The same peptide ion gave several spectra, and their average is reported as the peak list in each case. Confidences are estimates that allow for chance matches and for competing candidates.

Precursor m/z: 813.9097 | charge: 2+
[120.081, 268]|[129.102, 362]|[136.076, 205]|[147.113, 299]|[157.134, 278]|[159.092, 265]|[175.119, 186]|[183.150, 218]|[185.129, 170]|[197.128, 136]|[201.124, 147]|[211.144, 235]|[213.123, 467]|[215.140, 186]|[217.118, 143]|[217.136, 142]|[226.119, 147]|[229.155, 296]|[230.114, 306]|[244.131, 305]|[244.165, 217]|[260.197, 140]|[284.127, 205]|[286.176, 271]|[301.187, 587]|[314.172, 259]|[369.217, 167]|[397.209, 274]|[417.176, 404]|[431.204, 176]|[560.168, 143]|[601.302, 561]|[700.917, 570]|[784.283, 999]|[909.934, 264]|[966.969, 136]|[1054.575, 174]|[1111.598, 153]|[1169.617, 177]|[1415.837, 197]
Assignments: 147.113 y1 +K; 301.187 y3 +PG; 1054.575 y10; 1111.598 y11 +G; 129.102 y1-H2O; 159.092 Imm-W
Rank 1: GTGGWGGPLELEATPGK (90%)
Molecular formula: C72H111N19O24
Monoisotopic mass: 1625.8049 Da
Stretches of unproven order: G1-G6, P8-T14, P15-G16

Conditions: Origin (species): Escherichia coli. For these spectra the fragmentation method was HCD.